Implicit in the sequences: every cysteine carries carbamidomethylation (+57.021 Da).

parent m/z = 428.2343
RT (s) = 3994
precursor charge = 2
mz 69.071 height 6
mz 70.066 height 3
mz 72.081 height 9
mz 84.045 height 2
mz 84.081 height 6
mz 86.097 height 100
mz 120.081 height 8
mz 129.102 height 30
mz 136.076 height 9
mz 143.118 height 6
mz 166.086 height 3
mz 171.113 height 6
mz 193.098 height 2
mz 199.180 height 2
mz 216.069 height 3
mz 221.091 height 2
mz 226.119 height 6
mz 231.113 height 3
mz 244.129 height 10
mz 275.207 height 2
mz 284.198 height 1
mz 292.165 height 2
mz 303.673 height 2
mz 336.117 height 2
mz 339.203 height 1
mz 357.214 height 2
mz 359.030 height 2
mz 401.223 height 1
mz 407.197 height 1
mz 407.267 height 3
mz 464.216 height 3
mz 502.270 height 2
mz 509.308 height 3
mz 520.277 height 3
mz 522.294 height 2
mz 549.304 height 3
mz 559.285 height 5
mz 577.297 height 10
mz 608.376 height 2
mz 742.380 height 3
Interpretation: IGYDKLF [99%]
Mods: none
Theoretical neutral mass: 854.4538 Da
Backbone bonds with an ion: 6 of 6
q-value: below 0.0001
Protein: DUF3592 domain-containing protein (IGS65_003265, A0AAX1K490)
Protein positions: 315-321
Organism: Streptococcus mutans
Neutral mass: 854.454 Da
Labelled peaks:
84.08  Imm-K-NH3
86.10  Imm-L/I
120.08  Imm-F
136.08  Imm-Y
143.12  a2
166.09  y1
171.11  b2
193.10  internal GY-CO
221.09  internal GY
244.13  internal DK
336.12  internal GYD
357.21  internal DKL
407.27  y3
464.22  internal GYDK
520.28  internal YDKL
522.29  y4
549.30  a5
559.29  b5-H2O
577.30  b5
742.38  y6

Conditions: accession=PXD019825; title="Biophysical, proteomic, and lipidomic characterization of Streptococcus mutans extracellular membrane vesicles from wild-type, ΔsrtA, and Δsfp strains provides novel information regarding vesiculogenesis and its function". Sample origin: Streptococcus mutans serotype C. The digest was prepared with trypsin. MS used: Q Exactive HF.